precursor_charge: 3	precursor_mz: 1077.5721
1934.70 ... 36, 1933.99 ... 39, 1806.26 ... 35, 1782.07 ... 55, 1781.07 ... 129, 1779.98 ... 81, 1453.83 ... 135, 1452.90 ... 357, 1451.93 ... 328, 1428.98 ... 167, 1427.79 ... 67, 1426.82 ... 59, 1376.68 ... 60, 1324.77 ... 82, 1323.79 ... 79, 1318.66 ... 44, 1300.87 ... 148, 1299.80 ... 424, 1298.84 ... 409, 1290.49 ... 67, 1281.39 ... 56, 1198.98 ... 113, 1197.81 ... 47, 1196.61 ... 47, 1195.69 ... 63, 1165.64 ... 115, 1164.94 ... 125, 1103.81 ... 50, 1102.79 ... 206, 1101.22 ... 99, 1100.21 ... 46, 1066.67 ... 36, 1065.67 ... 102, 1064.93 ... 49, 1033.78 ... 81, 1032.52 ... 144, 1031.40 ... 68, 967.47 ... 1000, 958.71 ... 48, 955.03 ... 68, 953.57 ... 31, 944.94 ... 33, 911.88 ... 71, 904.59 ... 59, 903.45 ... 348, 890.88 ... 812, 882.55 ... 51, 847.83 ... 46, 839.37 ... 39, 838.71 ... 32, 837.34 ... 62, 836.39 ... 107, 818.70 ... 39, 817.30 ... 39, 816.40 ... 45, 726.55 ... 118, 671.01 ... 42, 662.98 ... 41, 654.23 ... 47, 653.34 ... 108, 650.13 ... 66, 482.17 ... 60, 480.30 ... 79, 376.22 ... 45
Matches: {"(tmt)-HIPTSAPVYQQPQQQPVAQSYGGYK(tmt)": "99%"}
Mods: a TMT 6/10/11-plex tag on the N-terminus and a TMT 6/10/11-plex tag on K25 | Molecular formula: C141[13C]8H226N36[15N]2O42 | Calculated mass: 3229.6926 Da | Bonds covered: 14 of 24 | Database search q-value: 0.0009 | Protein match: LIM and SH3 domain protein 1 (LASP1, Q14847) | Location: 163-187 | Cleavage: one end was not made by the enzyme | Order not shown by the fragments: H1-I2, P3-A6, P7-V8, P12-Q14, P16-V17, G22-Y24
Identified fragments: 967.47 -> b(15) 2+, 890.88 -> y(14) 2+, 1298.84 -> y(10), 1452.90 -> b(11) M+1, 903.45 -> y(6), 1451.93 -> b(11), 1102.79 -> y(8), 1032.52 -> b(8), 1164.94 -> b(19) 2+, 726.55 -> b(11) 2+, 1198.98 -> b(20)-H2O 2+, 653.34 -> y(4), 836.39 -> b(6), 1324.77 -> b(10) M+1, 1779.98 -> y(14), 1323.79 -> b(10), 480.30 -> b(2), 1031.40 -> y(7), 650.13 -> y(10) 2+, 1195.69 -> b(9), 837.34 -> b(6) M+1, 1426.82 -> y(11), 904.59 -> y(6) M+1, 1103.81 -> y(8) M+1, 654.23 -> y(4) M+1, 1196.61 -> b(9) M+1, 1100.21 -> y(17) 2+, 816.40 -> y(5), 376.22 -> y(1)

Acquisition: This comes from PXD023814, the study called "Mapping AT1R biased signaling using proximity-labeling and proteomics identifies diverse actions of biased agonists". This one is from Homo sapiens. Doxycycline-induced AT1R-APEX cells, biotin-phenol/H2O2 labeling, TCA precipitation, streptavidin enrichment, LysC/trypsin on-bead digestion, SL-TMT labeling and pooling, Sep-Pak C18; Orbitrap Fusion / Fusion Lumos LC-MS/MS. Sample conditions: material: cells (streptavidin-enriched proximity-labeled proteins); genotype: doxycycline-inducible AT1R-APEX overexpression; extract: biotin-streptavidin enrichment; method: TMT multiplexed labeling, Orbitrap. Protease: trypsin. Fragmentation: CID. Fragment tolerance: 0.5 m/z.